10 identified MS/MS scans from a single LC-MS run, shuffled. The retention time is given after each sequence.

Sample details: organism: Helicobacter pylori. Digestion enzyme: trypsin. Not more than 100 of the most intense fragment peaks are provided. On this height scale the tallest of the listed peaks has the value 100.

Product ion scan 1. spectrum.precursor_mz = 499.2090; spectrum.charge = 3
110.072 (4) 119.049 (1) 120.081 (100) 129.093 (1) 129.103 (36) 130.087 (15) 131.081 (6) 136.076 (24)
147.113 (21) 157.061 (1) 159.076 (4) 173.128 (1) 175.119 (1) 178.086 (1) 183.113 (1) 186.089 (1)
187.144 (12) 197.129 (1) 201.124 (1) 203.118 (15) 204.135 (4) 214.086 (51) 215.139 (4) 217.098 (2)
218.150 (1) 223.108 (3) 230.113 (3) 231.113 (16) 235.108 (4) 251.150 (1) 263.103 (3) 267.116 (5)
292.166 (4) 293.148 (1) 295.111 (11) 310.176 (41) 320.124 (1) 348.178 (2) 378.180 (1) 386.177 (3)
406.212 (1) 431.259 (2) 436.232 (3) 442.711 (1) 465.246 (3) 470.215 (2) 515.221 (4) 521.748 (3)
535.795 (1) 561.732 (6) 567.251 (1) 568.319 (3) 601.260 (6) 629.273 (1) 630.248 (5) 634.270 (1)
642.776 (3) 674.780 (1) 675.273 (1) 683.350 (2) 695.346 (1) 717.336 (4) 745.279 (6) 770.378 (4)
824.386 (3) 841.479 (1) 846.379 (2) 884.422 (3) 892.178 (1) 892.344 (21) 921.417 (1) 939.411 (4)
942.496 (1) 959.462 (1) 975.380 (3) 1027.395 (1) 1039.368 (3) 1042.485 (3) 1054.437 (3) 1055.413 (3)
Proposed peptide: FM(ox)FDDENRDYK
How sure: 99%
Ion assignments:
m/z 120.08: immonium F
m/z 129.10: y1-H2O
m/z 130.09: y1-NH3
m/z 136.08: immonium Y
m/z 147.11: y1
m/z 231.11: b2-CH4SO
m/z 235.11: FD-CO internal
m/z 263.10: FD internal
m/z 267.12: a2
m/z 292.17: y2-H2O
m/z 293.15: y2-NH3
m/z 295.11: b2
m/z 310.18: y2
m/z 348.18: y5²⁺
m/z 378.18: b3-CH4SO
m/z 386.18: NRD internal
m/z 470.22: y7²⁺
m/z 515.22: DENR internal
m/z 601.26: y9²⁺
m/z 642.78: y10-CH4SO²⁺
m/z 674.78: y10²⁺
m/z 695.35: y5
m/z 824.39: y6
m/z 921.42: y7-H2O
m/z 939.41: y7
m/z 1054.44: y8
Likely co-fragmented peptide: KVGGKEEITQVATISANSDHNIGK/5 at m/z 500.07, with y2 204.14, y4 431.26, y5 568.32, y6 683.35, y7 770.38, b8 841.48, y8 884.42, y10 1042.49
RT (min): 65.5

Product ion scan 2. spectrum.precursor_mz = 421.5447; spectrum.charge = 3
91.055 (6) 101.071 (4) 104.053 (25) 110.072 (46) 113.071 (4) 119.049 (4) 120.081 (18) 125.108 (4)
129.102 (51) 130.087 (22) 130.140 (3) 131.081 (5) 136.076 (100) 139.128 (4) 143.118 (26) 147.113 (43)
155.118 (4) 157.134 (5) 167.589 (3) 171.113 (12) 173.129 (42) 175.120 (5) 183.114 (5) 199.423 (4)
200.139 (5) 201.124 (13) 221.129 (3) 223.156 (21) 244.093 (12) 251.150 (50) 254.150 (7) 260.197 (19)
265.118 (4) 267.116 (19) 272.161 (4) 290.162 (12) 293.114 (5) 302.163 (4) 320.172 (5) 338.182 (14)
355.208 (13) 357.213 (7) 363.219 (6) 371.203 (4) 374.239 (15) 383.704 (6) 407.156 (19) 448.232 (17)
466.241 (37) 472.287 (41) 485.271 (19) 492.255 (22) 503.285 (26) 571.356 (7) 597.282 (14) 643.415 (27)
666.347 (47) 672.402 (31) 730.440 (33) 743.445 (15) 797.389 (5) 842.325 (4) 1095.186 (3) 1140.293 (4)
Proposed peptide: HLSQMYENLK
How sure: 99%
Ion assignments:
m/z 101.07: immonium Q
m/z 104.05: immonium M
m/z 110.07: immonium H
m/z 129.10: y1-H2O
m/z 130.09: y1-NH3
m/z 136.08: immonium Y
m/z 147.11: y1
m/z 173.13: LS-CO internal
m/z 183.11: LS-H2O internal
m/z 201.12: LS internal
m/z 223.16: a2
m/z 244.09: EN internal
m/z 251.15: b2
m/z 260.20: y2
m/z 265.12: YE-CO internal
m/z 293.11: YE internal
m/z 320.17: b3-H2O
m/z 338.18: b3
m/z 357.21: y3-NH3
m/z 374.24: y3
m/z 407.16: YEN internal
m/z 448.23: b4-H2O
m/z 466.24: b4
m/z 485.27: y4-H2O
m/z 503.29: y4
m/z 597.28: b5
m/z 666.35: y5
m/z 797.39: y6
RT (min): 44.7

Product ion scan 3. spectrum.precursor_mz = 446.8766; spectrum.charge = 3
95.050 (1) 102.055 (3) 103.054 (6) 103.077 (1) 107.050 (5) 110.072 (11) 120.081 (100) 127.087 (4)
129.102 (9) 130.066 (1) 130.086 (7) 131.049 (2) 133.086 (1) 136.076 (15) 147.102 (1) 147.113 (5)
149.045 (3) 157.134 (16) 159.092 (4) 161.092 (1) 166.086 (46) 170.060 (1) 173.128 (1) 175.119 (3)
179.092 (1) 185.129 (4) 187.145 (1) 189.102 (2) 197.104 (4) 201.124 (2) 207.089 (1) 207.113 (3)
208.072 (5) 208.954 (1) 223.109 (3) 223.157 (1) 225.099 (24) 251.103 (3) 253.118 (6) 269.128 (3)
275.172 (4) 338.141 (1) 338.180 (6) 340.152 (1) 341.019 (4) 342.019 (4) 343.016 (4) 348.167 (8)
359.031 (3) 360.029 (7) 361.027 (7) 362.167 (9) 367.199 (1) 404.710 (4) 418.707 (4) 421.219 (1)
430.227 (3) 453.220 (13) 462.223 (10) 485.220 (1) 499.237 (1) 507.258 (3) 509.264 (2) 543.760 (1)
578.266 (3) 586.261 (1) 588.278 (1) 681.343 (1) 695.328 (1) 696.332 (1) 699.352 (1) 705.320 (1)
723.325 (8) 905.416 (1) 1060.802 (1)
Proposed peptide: SHLM(ox)THISYSF
How sure: 99%
Ion assignments:
m/z 110.07: immonium H
m/z 120.08: immonium F
m/z 136.08: immonium Y
m/z 166.09: y1
m/z 173.13: IS-CO internal
m/z 197.10: a2
m/z 201.12: IS internal
m/z 207.09: b2-H2O
m/z 223.11: SY-CO internal
m/z 225.10: b2
m/z 251.10: SY internal
m/z 253.12: y2
m/z 338.18: b3
m/z 362.17: b6²⁺
m/z 418.71: b7²⁺
m/z 421.22: b4-CH4SO
m/z 453.22: b8-H2O²⁺
m/z 462.22: b8²⁺
m/z 485.22: b4
m/z 499.24: HLM(ox)T internal
m/z 543.76: b9²⁺
m/z 578.27: b10-H2O²⁺
m/z 586.26: b5
m/z 695.33: a6
m/z 705.32: b6-H2O
m/z 723.33: b6
m/z 905.42: b8-H2O
RT (min): 100.8

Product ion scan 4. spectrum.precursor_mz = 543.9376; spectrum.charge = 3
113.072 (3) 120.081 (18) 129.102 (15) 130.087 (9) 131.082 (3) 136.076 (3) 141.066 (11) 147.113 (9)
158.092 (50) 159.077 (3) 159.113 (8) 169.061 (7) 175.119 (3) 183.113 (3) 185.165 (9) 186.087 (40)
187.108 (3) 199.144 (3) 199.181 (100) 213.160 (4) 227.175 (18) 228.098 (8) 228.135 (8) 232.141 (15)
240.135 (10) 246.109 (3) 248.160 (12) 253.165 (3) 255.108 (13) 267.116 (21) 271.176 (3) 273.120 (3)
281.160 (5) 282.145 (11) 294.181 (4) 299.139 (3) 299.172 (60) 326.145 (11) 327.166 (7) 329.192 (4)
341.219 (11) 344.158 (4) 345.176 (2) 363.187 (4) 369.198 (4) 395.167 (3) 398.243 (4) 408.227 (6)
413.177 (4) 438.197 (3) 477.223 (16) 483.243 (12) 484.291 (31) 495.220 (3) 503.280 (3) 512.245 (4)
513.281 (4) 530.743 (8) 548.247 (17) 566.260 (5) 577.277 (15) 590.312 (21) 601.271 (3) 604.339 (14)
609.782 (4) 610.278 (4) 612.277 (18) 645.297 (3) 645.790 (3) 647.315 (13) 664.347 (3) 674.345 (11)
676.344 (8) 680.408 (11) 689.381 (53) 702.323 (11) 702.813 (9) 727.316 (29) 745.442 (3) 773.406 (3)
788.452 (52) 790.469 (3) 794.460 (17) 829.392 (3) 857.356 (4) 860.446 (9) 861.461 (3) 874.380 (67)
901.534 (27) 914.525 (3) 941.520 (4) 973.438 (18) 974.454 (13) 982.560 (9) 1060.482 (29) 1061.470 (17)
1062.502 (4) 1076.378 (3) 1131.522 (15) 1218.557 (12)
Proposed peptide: IINASASVFDENHGR
How sure: 99%
Ion assignments:
m/z 120.08: immonium F
m/z 158.09: y1-NH3
m/z 175.12: y1
m/z 199.18: a2
m/z 227.18: b2
m/z 228.10: SAS-H2O internal
m/z 232.14: y2
m/z 246.11: SAS internal
m/z 255.11: NAS-H2O internal
m/z 273.12: NAS internal
m/z 299.17: INA internal
m/z 341.22: b3
m/z 344.16: NASA internal
m/z 345.18: SASV internal
m/z 369.20: y3
m/z 483.24: y4
m/z 530.74: y9²⁺
m/z 566.26: y10²⁺
m/z 601.27: y11-NH3²⁺
m/z 609.78: y11²⁺
m/z 612.28: y5
m/z 645.30: y12²⁺
m/z 702.32: y13²⁺
m/z 727.32: y6
m/z 857.36: y7-NH3
m/z 874.38: y7
m/z 973.44: y8
m/z 1060.48: y9
m/z 1131.52: y10
m/z 1218.56: y11
Likely co-fragmented peptide: LRVDPVNFK/2 at m/z 544.32, with y1 147.11, y2 294.18, y3 408.23, b4 484.29, b6 680.41, b8 941.52
RT (min): 77.8

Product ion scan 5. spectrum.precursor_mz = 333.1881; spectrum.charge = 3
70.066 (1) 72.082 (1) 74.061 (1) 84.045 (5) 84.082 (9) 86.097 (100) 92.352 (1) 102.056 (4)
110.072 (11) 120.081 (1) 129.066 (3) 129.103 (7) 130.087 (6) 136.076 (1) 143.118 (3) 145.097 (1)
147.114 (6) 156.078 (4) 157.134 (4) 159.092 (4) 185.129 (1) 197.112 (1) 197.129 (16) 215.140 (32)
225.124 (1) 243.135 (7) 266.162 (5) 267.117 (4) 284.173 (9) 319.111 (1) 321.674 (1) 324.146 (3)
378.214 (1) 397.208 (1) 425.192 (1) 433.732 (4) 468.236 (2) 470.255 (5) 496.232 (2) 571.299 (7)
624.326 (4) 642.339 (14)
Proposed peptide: IEIATWHK
How sure: 99%
Ion assignments:
m/z 74.06: y1²⁺
m/z 84.05: immonium E-H2O
m/z 84.08: immonium K-NH3
m/z 86.10: immonium L/I
m/z 102.06: immonium E
m/z 110.07: immonium H
m/z 129.10: y1-H2O
m/z 130.09: y1-NH3
m/z 147.11: y1
m/z 157.13: IA-CO internal
m/z 159.09: immonium W
m/z 185.13: IA internal
m/z 215.14: a2
m/z 225.12: b2-H2O
m/z 243.14: b2
m/z 266.16: y2-H2O
m/z 284.17: y2
m/z 321.67: y5²⁺
m/z 324.15: WH internal
m/z 378.21: y6²⁺
m/z 433.73: y7-H2O²⁺
m/z 470.26: y3
m/z 496.23: ATWH internal
m/z 571.30: y4
m/z 624.33: y5-H2O
m/z 642.34: y5
RT (min): 60.2

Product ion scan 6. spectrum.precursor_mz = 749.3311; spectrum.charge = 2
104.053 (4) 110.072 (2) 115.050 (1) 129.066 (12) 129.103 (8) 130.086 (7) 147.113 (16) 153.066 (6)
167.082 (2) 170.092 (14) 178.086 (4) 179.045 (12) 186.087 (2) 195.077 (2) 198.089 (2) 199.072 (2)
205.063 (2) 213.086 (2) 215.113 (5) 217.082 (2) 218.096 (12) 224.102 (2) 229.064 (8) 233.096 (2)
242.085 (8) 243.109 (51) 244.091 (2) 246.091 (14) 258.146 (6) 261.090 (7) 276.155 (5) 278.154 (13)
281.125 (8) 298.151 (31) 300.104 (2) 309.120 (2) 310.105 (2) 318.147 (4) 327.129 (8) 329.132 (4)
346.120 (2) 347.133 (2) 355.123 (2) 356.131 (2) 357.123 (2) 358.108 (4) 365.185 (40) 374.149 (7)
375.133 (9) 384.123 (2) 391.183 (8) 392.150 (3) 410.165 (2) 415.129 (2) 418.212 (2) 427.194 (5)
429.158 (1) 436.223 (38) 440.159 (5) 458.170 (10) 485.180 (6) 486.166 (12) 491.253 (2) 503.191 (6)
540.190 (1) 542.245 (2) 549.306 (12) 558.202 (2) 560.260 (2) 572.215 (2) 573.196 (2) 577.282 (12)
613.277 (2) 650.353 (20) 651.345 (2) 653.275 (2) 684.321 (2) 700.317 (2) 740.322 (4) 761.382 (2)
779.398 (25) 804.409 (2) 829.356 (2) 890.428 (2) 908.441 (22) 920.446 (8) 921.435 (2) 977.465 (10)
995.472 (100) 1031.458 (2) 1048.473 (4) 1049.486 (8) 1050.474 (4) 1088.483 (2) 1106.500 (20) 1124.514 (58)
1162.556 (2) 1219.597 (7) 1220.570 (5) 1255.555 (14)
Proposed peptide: GANMESEETIASMK
How sure: 99%
Ion assignments:
m/z 104.05: immonium M
m/z 129.07: b2
m/z 129.10: y1-H2O
m/z 130.09: y1-NH3
m/z 147.11: y1
m/z 186.09: AN internal
m/z 199.07: ES-H2O internal
m/z 215.11: a3
m/z 217.08: ES internal
m/z 218.10: NM-CO internal
m/z 233.10: ME-CO internal
m/z 243.11: b3
m/z 246.09: NM internal
m/z 261.09: ME internal
m/z 278.15: y2
m/z 357.12: b4-NH3
m/z 365.19: y3
m/z 374.15: b4
m/z 375.13: NME internal
m/z 418.21: y4-H2O
m/z 436.22: y4
m/z 485.18: b5-H2O
m/z 486.17: b5-NH3
m/z 503.19: b5
m/z 549.31: y5
m/z 572.22: b6-H2O
m/z 573.20: b6-NH3
m/z 650.35: y6
m/z 740.32: p-H2O²⁺
m/z 761.38: y7-H2O
m/z 779.40: y7
m/z 890.43: y8-H2O
m/z 908.44: y8
m/z 977.47: y9-H2O
m/z 995.47: y9
m/z 1106.50: y10-H2O
m/z 1124.51: y10
m/z 1255.56: y11
RT (min): 78.1

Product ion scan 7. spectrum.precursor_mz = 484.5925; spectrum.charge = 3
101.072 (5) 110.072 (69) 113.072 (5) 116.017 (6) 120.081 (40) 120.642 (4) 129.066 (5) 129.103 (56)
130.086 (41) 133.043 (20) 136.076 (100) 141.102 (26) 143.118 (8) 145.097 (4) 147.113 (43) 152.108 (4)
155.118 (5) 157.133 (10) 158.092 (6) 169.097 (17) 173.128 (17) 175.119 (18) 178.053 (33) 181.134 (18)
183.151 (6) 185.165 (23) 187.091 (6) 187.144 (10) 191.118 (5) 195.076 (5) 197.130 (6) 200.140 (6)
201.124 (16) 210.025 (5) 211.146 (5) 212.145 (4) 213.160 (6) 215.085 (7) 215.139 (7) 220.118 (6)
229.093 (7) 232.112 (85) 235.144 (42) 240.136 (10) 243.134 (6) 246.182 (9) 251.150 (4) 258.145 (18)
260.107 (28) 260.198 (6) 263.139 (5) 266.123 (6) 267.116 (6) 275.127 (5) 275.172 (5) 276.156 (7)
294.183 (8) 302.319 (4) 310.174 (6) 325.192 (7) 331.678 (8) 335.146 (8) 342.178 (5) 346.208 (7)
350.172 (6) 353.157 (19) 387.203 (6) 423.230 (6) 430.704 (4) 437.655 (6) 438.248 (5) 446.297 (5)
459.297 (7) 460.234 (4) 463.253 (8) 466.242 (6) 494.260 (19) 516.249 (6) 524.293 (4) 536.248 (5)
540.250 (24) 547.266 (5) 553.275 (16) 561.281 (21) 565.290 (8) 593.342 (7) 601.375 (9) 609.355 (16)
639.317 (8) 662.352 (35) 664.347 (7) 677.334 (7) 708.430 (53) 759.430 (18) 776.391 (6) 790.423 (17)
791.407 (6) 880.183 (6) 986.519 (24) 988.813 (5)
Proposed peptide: LSQHPLNPAAFEK
How sure: 99%
Ion assignments:
m/z 101.07: immonium Q
m/z 110.07: immonium H
m/z 120.08: immonium F
m/z 129.10: y1-H2O
m/z 130.09: y1-NH3
m/z 147.11: y1
m/z 173.13: a2
m/z 201.12: b2
m/z 240.14: PAA internal
m/z 258.15: y2-H2O
m/z 276.16: y2
m/z 331.68: y6²⁺
m/z 335.15: SQH-H2O internal
m/z 353.16: SQH internal
m/z 387.20: b7-NH3²⁺
m/z 423.23: y3
m/z 438.25: a4
m/z 466.24: b4
m/z 494.26: y4
m/z 516.25: PAAFE internal
m/z 565.29: y5
m/z 662.35: y6
m/z 776.39: y7
m/z 790.42: b7
m/z 986.52: y9
RT (min): 74.5

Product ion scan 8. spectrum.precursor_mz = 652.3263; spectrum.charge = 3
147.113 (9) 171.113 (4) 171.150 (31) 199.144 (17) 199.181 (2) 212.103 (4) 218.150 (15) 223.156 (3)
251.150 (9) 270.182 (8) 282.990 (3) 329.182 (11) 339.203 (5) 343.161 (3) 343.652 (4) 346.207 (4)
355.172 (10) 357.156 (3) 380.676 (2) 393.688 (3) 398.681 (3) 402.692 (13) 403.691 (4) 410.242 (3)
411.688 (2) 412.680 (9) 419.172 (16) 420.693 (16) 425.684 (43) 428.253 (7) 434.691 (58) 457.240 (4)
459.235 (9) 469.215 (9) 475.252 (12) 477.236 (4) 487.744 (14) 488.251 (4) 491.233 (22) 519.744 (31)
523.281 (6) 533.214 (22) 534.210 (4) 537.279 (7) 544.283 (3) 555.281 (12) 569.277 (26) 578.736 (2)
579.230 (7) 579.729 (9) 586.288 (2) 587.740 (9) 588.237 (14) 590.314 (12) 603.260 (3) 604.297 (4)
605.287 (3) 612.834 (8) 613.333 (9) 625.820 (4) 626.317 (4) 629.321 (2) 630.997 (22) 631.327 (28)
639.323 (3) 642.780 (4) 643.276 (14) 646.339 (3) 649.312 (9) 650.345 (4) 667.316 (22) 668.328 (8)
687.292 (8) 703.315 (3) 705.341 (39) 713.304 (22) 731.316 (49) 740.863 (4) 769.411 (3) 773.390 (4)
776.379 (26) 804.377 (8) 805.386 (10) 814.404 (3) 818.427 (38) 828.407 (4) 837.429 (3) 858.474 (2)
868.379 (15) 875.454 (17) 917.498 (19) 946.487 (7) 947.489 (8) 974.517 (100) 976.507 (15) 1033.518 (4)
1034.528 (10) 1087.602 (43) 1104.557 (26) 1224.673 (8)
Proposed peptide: RM(ox)DNPTHLGVITEEQAK
How sure: 99%
Ion assignments:
m/z 147.11: y1
m/z 171.11: LG internal
m/z 212.10: NP internal
m/z 218.15: y2
m/z 223.16: HL-CO internal
m/z 251.15: HL internal
m/z 270.18: LGV internal
m/z 329.18: y3-NH3
m/z 346.21: y3
m/z 355.17: b3-CH4SO
m/z 357.16: b6-H2O²⁺
m/z 419.17: b3
m/z 425.68: b7-H2O²⁺
m/z 434.69: b7²⁺
m/z 457.24: y4-H2O
m/z 469.22: b4-CH4SO
m/z 475.25: y4
m/z 491.23: b8²⁺
m/z 519.74: b9²⁺
m/z 533.21: b4
m/z 569.28: b10²⁺
m/z 586.29: y5-H2O
m/z 604.30: y5
m/z 612.83: y11²⁺
m/z 613.33: y11²⁺ iso1
m/z 625.82: b11²⁺
m/z 626.32: b11²⁺ iso1
m/z 631.00: p-CH4SO³⁺
m/z 631.33: p-CH4SO³⁺ iso1
m/z 667.32: b6-CH4SO
m/z 703.32: a6
m/z 705.34: y6
m/z 713.30: b6-H2O
m/z 731.32: b6
m/z 740.86: b13²⁺
m/z 804.38: b7-CH4SO
m/z 805.39: b14²⁺
m/z 818.43: y7
m/z 868.38: b7
m/z 917.50: y8
m/z 974.52: y9
m/z 1087.60: y10
RT (min): 43.0

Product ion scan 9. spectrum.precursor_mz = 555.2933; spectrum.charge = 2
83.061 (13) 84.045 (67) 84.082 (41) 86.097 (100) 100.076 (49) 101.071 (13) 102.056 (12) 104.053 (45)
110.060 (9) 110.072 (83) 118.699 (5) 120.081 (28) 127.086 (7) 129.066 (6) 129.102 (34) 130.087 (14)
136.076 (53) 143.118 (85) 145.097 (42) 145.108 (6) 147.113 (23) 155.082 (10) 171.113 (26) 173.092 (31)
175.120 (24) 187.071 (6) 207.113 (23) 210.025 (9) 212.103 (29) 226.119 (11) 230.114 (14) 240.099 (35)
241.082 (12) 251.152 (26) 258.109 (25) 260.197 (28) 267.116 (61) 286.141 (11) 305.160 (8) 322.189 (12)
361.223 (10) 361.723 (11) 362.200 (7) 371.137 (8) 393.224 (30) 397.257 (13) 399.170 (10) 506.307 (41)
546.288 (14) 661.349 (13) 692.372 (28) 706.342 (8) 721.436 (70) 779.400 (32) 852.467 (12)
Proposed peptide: QEMPNLHLK
How sure: 99%
Ion assignments:
m/z 84.05: immonium E-H2O
m/z 84.08: immonium K-NH3
m/z 86.10: immonium L/I
m/z 101.07: a1
m/z 102.06: immonium E
m/z 104.05: immonium M
m/z 110.07: immonium H
m/z 129.10: y1-H2O
m/z 130.09: y1-NH3
m/z 147.11: y1
m/z 230.11: a2
m/z 240.10: b2-H2O
m/z 241.08: b2-NH3
m/z 258.11: b2
m/z 260.20: y2
m/z 361.22: y6²⁺
m/z 371.14: b3-H2O
m/z 397.26: y3
m/z 546.29: p-H2O²⁺
m/z 721.44: y6
RT (min): 63.4

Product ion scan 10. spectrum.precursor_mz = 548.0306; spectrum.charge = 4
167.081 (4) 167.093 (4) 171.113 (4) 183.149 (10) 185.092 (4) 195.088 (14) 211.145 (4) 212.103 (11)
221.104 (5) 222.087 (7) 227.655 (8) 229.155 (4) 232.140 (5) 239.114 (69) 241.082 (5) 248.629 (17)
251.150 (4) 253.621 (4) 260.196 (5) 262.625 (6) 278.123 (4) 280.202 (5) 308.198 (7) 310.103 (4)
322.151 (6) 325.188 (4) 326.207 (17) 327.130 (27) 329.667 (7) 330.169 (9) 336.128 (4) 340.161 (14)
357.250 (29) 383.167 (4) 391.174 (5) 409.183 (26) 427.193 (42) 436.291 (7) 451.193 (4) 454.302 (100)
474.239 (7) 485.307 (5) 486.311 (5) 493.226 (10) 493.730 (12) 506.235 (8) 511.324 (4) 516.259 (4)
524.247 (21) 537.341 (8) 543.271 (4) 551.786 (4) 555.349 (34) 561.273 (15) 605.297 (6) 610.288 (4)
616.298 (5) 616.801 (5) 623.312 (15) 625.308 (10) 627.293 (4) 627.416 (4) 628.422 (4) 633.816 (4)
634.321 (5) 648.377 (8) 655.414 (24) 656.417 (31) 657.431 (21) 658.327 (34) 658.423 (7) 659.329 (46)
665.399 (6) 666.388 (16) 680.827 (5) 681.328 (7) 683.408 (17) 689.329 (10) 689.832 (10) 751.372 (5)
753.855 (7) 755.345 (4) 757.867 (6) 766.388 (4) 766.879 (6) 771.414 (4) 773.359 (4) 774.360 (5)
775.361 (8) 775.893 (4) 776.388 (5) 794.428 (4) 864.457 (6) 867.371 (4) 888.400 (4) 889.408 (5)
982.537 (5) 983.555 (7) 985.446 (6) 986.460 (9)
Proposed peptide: THTSPVQIHTM(ox)QEQTPPIK
How sure: 99%
Ion assignments:
m/z 167.08: SP-H2O internal
m/z 183.15: PI-CO internal
m/z 185.09: SP internal
m/z 211.15: PI internal
m/z 221.10: b2-H2O
m/z 227.66: y4²⁺
m/z 239.11: b2
m/z 251.15: IH internal
m/z 253.62: b5-H2O²⁺
m/z 260.20: y2
m/z 262.63: b5²⁺
m/z 308.20: PPI internal
m/z 322.15: b3-H2O
m/z 325.19: PVQ internal
m/z 340.16: b3
m/z 357.25: y3
m/z 409.18: b4-H2O
m/z 427.19: b4
m/z 436.29: y4-H2O
m/z 454.30: y4
m/z 506.24: b5-H2O
m/z 524.25: b5
m/z 537.34: y5-H2O
m/z 543.27: b10-NH3²⁺
m/z 551.79: b10²⁺
m/z 555.35: y5
m/z 616.30: b11-H2O²⁺
m/z 616.80: b11-H2O²⁺ iso1
m/z 623.31: b6
m/z 625.31: b11²⁺
m/z 665.40: y6-H2O
m/z 666.39: y6-NH3
m/z 683.41: y6
m/z 689.33: b12²⁺
m/z 689.83: b12²⁺ iso1
m/z 751.37: b7
m/z 753.86: b13²⁺
m/z 864.46: b8
Likely co-fragmented peptide: KGSVIAVPNDPSNQGR/3 at m/z 546.96, with y2 232.14, y4 474.24, b5 485.31, y5 561.27, b7 655.41, y6 658.33
RT (min): 29.7